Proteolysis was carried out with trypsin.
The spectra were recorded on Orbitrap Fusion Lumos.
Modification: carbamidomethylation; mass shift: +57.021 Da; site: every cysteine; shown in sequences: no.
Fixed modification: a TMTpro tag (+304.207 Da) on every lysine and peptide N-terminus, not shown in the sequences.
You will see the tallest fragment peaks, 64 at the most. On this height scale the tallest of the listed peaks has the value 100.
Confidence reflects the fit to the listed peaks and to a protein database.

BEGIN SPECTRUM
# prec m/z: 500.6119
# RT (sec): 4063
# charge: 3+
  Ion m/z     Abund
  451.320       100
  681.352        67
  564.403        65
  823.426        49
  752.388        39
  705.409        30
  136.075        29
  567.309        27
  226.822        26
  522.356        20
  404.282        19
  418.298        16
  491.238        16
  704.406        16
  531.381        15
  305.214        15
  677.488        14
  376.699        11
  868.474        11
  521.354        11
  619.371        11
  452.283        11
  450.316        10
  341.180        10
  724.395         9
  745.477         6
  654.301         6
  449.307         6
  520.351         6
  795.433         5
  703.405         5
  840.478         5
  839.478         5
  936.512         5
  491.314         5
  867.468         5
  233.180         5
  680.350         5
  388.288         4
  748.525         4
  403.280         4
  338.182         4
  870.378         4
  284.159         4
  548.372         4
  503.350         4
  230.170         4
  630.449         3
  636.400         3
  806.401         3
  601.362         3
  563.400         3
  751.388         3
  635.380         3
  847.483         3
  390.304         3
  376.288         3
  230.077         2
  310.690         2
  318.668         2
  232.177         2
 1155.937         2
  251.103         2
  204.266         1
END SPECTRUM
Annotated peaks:
136.08,immonium Y
305.21,intact tag
390.30,a1
418.30,b1
491.24,y5
531.38,b2
630.45,b3
654.30,y6
745.48,b4
870.38,y8
Candidate peptides:
1. IIVDTYGGMAR (confidence 90%)
Molecular formula: C60[13C]7H111N15[15N]2O19S | Error: +0.0 ppm | Backbone bonds with an ion: 6 of 10 | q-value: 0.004 | Neutral mass: 1498.814 Da | Stretches of unproven order: G7-R11